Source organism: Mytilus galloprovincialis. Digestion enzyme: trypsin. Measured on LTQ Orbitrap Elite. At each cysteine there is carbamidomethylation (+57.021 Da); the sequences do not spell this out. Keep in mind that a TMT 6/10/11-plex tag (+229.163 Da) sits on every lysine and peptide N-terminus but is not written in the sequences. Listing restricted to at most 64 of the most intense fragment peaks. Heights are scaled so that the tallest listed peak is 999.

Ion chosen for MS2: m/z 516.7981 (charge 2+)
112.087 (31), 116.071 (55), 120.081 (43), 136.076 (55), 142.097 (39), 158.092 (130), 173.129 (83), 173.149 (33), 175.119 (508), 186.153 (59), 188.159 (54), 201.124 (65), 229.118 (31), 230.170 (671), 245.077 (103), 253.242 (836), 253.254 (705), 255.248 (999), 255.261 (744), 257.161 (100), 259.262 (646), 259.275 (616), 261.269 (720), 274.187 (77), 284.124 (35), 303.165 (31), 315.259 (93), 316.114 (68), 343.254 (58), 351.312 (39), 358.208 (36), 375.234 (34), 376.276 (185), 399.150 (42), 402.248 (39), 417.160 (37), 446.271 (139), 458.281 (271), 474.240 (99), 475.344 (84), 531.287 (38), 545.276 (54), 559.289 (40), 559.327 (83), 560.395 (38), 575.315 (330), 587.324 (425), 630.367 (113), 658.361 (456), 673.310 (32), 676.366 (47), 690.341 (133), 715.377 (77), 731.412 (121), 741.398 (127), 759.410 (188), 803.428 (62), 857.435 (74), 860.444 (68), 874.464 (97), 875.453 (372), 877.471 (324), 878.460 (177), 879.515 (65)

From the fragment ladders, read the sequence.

The precursor sits at m/z 516.7981 with charge 2+, so the neutral mass is 1031.582 Da.

Beginning at water plus a proton (19.018), read the y ions from the C-terminus:
y1 175.119: +156.101 = R
y2 274.187: +99.068 = V
y3 375.234: +101.047 = T
y4 446.271: +71.037 = A
y5 575.315: +129.044 = E
y6 690.341: +115.026 = D
From: last y ion; to: whole peptide (MH+); difference: 342.25 = L/I with the terminal +229.16

The b series is read from the N-terminus and starts from a proton (1.007):
b1 343.254: +342.247 = L/I with the terminal +229.16
b2 458.281: +115.027 = D
b3 587.324: +129.043 = E
b4 658.361: +71.037 = A
b5 759.410: +101.049 = T
MH+ minus water minus the last b ion: 255.17 = tentatively R + V, order unknown

The matched sequence, LDEATVR, has a theoretical mass of 1031.581 Da. Note that the steps do not separate L from I.

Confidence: 99%
Peak assignments:
* 112.087 = immonium R-NH3
* 158.092 = y1-NH3+
* 175.119 = y1+
* 230.170 = whole tag
* 257.161 = y2-NH3+
* 274.187 = y2+
* 315.259 = a1+
* 316.114 = internal DEA
* 343.254 = b1+
* 358.208 = y3-NH3+
* 375.234 = y3+
* 417.160 = internal DEAT
* 446.271 = y4+
* 458.281 = b2+
* 559.327 = a3+
* 575.315 = y5+
* 587.324 = b3+
* 630.367 = a4+
* 658.361 = b4+
* 673.310 = y6-NH3+
* 690.341 = y6+
* 731.412 = a5+
* 741.398 = b5-H2O+
* 759.410 = b5+